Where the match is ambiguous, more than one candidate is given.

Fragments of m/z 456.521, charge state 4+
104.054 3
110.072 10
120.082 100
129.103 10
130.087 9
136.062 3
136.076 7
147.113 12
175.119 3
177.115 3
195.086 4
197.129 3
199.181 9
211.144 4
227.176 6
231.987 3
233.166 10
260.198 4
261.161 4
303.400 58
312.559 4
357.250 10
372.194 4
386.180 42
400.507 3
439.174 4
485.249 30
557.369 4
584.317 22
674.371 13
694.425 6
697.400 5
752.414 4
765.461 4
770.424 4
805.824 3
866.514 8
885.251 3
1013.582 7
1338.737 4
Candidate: RNDVVILFTAHSLPLK (confidence 0.99)
From protein: Ferrochelatase, mitochondrial (FeCh, Q9V9S8)
Residues whose order the peaks leave open: R1-D3, S12-L13
Assignments:
110.072 → imm. H
120.082 → imm. F
129.103 → y1-H2O
130.087 → y1-NH3
147.113 → y1
199.181 → int. IL-CO
211.144 → int. LP
227.176 → int. IL
233.166 → int. LF-CO
260.198 → y2
261.161 → int. LF
357.250 → y3
386.180 → b3
485.249 → b4
557.369 → y5
584.317 → b5
694.425 → y6
697.400 → b6
765.461 → y7
866.514 → y8
1013.582 → y9

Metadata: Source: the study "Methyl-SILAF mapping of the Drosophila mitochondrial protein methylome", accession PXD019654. This sample is of Drosophila melanogaster origin. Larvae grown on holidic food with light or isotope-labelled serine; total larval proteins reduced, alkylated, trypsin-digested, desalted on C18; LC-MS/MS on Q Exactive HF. Proteins were proteolysed with trypsin. Fragmentation type: HCD.